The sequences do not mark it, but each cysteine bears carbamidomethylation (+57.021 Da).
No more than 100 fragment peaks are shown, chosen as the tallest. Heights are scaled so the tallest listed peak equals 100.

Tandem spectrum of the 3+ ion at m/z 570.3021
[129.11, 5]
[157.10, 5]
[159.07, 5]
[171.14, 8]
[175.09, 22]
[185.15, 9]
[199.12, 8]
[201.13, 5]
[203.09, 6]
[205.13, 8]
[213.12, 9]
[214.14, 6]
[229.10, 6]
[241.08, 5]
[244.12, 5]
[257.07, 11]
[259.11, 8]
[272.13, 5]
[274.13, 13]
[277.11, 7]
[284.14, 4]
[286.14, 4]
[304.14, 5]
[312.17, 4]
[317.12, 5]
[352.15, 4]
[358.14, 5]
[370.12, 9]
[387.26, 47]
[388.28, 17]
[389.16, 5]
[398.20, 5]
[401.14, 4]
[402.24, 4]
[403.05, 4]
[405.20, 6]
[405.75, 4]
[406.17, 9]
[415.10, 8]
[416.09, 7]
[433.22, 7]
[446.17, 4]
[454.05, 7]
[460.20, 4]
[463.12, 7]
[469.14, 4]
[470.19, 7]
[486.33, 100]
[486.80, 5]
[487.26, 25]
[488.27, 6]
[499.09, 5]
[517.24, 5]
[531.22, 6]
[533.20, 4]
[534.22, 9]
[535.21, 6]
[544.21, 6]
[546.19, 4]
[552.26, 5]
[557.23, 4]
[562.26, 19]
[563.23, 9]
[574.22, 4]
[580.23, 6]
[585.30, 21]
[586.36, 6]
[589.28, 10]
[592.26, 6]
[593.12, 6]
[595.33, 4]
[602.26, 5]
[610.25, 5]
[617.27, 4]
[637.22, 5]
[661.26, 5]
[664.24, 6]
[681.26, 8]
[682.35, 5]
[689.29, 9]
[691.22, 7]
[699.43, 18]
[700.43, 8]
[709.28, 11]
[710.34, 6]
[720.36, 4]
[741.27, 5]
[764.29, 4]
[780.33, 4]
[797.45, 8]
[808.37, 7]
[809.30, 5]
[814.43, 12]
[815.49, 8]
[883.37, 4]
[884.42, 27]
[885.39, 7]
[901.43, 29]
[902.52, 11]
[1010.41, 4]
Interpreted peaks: y1-H2O (157.10), y1 (175.09), b2 (205.13), y2-NH3 (257.07), y2 (274.13), b3-H2O (286.14), b3 (304.14), y3-NH3 (370.12), y3 (387.26), y3 iso1 (388.28), b4-H2O (415.10), b4 (433.22), y4 (486.33), a5 (534.22), b5-H2O (544.21), b5 (562.26), b5 iso1 (563.23), y5 (585.30), y5 iso1 (586.36), a6 (681.26), y6 (699.43), y6 iso1 (700.43), b6 (709.28), b6 iso1 (710.34), b7 (808.37), y7 (814.43), y8-NH3 (884.42), y8-NH3 iso1 (885.39), y8 (901.43), y8 iso1 (902.52), b9 (1010.41)
Interpretation: FGVEEFVSDNVVIVR [very strong]
PTMs: none
Chemical formula: C78H121N19O24
Precursor error: +0.8 ppm
Explained intensity: 54%
Backbone bonds with an ion: 13 of 14
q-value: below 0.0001
Taxon: Trichodesmium erythraeum
Precursor neutral mass: 1707.884 Da
Residues the ladder does not order: F1-G2

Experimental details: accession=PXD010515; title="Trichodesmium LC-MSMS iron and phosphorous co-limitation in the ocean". Organism(s): Trichodesmium erythraeum IMS101. Sample details: strain: IMS101. Protease used: trypsin. MS used: Orbitrap Fusion. Fragment m/z values are accurate only to about 0.5.